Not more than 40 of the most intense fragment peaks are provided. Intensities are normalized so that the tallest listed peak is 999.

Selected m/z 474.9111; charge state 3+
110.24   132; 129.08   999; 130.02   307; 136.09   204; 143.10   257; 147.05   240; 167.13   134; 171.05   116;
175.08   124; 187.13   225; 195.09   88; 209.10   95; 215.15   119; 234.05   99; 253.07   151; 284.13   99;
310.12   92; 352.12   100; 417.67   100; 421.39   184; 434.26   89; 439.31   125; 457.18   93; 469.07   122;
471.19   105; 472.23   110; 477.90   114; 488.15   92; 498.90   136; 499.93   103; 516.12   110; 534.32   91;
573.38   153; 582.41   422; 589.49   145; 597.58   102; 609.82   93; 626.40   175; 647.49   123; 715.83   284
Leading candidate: KMPDKTQHFYK (prob. 99%)
Modifications: none; Monoisotopic mass: 1421.7126 Da; Bond coverage: 5 of 10; Source protein: Integrator complex subunit 14 (IntS14, Q9VPY0); Species: Drosophila melanogaster; Neutral mass: 1421.711 Da
Fragment matches: immonium H = 110.24 | y1-H2O = 129.08 | immonium Y = 136.09 | y1 = 147.05 | y2 = 310.12 | y3-H2O = 439.31 | y3 = 457.18 | precursor-H2O^3 = 469.07 | b4 = 472.23 | y9^2 = 582.41

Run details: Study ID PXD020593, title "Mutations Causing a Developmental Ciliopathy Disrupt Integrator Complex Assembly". Species listed for the study: Drosophila melanogaster and Homo sapiens. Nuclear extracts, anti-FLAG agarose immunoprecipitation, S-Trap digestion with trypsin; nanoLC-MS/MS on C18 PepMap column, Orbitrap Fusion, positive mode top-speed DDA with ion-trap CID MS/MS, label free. Experimental condition: strain: S2. Proteins were cut into peptides with trypsin. The peptides were measured on Orbitrap Fusion. Fragments were measured at unit resolution, so match them within 0.5 m/z.